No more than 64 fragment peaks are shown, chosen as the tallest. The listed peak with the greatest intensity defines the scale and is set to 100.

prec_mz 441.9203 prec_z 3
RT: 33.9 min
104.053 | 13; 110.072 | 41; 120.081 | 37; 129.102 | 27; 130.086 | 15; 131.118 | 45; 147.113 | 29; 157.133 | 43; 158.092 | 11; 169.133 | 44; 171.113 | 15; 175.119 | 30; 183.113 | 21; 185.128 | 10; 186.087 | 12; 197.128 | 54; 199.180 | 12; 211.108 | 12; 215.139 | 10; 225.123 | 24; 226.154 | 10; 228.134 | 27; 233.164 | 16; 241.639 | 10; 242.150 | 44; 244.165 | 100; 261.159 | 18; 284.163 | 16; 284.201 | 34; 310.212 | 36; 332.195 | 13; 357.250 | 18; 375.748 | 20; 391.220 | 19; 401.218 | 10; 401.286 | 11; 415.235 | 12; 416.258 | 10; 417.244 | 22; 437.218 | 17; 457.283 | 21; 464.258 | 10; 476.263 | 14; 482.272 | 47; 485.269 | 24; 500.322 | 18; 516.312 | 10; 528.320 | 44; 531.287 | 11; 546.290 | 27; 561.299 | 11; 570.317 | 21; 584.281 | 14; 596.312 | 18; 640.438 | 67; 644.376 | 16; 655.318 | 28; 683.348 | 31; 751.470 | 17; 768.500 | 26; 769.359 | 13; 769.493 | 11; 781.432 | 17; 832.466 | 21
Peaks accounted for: 147.113 [y1] | 482.272 [y4] | 241.639 [y4(2+)] | 596.312 [y5] | 683.348 [y6] | 197.128 [b2] | 310.212 [b3] | 457.283 [b4] | 528.320 [b5] | 129.102 [y1-18] | 130.086 [y1-17] | 464.258 [y4-18] | 169.133 [a2] | 500.322 [a5] | 332.195 [int(IFA)] | 110.072 [H immonium] | 120.081 [F immonium]
Candidate peptides: {"PVIFALSNPTHK": "near certain, 99%"}
Chemical formula: C62H98N16O16
Precursor error: +3.3 ppm
Cleavages seen: 8 of 11
Protein: Malic enzyme (PSYICH_LOCUS2304, A0A9P0CJJ4)
Protein's organism: Psylliodes chrysocephalus
Measured neutral mass: 1322.739 Da
Order taken from the database: P1-V2, P9-H11

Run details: Source species: Psylliodes chrysocephalus. Sample details: material: whole body, adult females (pool of 4). The proteins had been digested by trypsin. Spectra were acquired by HCD fragmentation; the instrument was Q Exactive.